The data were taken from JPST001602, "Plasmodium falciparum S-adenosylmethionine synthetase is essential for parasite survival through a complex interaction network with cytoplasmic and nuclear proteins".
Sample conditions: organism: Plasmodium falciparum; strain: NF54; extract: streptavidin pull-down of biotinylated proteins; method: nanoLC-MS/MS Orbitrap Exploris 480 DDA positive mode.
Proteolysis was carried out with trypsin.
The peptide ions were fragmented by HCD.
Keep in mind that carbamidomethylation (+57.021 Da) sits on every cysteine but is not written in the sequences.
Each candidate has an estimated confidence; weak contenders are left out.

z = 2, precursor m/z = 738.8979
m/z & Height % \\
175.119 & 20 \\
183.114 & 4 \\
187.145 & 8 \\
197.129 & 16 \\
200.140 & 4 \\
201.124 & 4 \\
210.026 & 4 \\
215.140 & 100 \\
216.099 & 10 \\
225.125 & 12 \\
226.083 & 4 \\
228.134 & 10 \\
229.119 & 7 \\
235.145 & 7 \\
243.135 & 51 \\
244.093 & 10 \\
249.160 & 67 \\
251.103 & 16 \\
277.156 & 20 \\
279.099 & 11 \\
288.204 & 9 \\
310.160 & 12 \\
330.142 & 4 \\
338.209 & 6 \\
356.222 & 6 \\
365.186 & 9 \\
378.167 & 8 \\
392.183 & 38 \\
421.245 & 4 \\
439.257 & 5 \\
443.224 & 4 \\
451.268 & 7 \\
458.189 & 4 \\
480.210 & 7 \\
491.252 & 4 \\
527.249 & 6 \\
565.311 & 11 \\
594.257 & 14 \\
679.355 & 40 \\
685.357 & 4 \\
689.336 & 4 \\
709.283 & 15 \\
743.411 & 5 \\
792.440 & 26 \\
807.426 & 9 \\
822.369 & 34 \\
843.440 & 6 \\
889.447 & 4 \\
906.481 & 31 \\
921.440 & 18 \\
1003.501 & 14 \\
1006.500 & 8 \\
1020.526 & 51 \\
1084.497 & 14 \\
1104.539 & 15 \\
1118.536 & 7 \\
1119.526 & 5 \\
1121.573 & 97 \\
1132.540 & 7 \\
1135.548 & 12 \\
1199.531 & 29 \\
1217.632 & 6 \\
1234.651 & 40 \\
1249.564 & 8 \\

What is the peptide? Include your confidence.
1) EIITNNINNYIR | 0.99

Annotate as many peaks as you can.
{"215.140": "a2", "1121.573": "y9", "243.135": "b2", "1020.526": "y8", "679.355": "y5", "1234.651": "y10", "906.481": "y7", "792.440": "y6", "175.119": "y1", "1104.539": "y9-NH3", "1003.501": "y8-NH3", "225.125": "b2-H2O", "565.311": "y4", "228.134": "internal NI", "216.099": "internal TN", "288.204": "y2", "451.268": "y3", "356.222": "b3", "1217.632": "y10-NH3", "338.209": "b3-H2O", "439.257": "b4-H2O", "889.447": "y7-NH3", "330.142": "internal TNN", "200.140": "internal NI-CO", "443.224": "internal ITNN", "685.357": "b6"}
Likely interfering peptide: YLDYVLDNDSMK (2+, m/z 738.34): b2 277.156, y3 365.186, b3 392.183, y4 480.210, y5 594.257, y6 709.283, y7 822.369, y8 921.440, y9 1084.497, y10 1199.531